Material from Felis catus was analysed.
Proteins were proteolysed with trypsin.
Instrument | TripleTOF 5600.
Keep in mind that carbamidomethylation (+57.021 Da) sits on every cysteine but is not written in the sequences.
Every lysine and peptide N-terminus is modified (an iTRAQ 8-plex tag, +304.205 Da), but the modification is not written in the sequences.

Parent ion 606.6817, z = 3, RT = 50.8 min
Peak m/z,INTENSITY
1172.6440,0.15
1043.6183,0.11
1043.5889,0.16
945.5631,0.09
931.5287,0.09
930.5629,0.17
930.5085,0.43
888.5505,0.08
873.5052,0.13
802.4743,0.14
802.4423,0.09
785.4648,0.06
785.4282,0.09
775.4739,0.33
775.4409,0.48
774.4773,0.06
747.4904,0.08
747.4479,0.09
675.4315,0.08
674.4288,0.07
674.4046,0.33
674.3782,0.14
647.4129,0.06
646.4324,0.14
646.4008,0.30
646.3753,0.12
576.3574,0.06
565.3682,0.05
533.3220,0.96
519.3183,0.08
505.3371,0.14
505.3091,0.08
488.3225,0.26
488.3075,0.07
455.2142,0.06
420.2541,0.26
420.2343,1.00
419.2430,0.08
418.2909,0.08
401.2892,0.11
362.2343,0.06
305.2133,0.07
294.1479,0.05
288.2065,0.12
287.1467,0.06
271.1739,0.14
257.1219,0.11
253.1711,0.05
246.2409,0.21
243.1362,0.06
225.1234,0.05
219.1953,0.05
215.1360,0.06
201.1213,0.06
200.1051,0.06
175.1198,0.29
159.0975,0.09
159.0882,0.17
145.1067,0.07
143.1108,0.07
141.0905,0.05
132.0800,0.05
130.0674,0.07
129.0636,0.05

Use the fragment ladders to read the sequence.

The precursor, m/z 606.6817 with charge state 3+, has neutral mass 1817.023 Da.

y ladder, starting at 19.018 for water plus a proton, read from the C-terminus:
y1 175.1198: +156.1020 = R
y2 288.2065: +113.0867 = L/I
y3 401.2892: +113.0827 = L/I
y4 488.3225: +87.0333 = S
y5 674.4046: +186.0821 = W
y7 873.5052: +199.1006 = a gap consistent with A + Q
y8 930.5085: +57.0033 = G
y9 1043.5889: +113.0804 = L/I
y10 1172.6440: +129.0551 = E
Between the last y ion and the whole peptide (MH+): 645.39 = a gap that this step does not resolve

In the b series, reading runs from the N-terminus and begins at a proton (1.007):
b1 420.2343: +419.2270 = D with the terminal +304.21
b2 533.3220: +113.0877 = L/I
b3 646.4008: +113.0788 = L/I
b4 775.4409: +129.0401 = E
b6 945.5631: +170.1222 = a gap consistent with A + V, or G + L/I

Sequence with mass gaps: DLLELG{199.1006}WSLLR. Each L may be isoleucine.

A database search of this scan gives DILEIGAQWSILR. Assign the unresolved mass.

Gap 199.1006 -> AQ (199.096)
Whole peptide: calculated 1817.035 Da, measured 1817.023.

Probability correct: 0.99
Matched peaks: y1 175.1198, int AQ 200.1051, int LE-H2O 225.1234, int LE 243.1362, y2-NH3 271.1739, y2 288.2065, cleaved tag 305.2133, y3 401.2892, b1 420.2343, y4 488.3225, a2 505.3371, b2 533.3220, b3 646.4008, y5 674.4046, b4 775.4409, y6-NH3 785.4282, y6 802.4423, y7 873.5052, b5 888.5505, y8 930.5085, b6 945.5631, y9 1043.5889, y10 1172.6440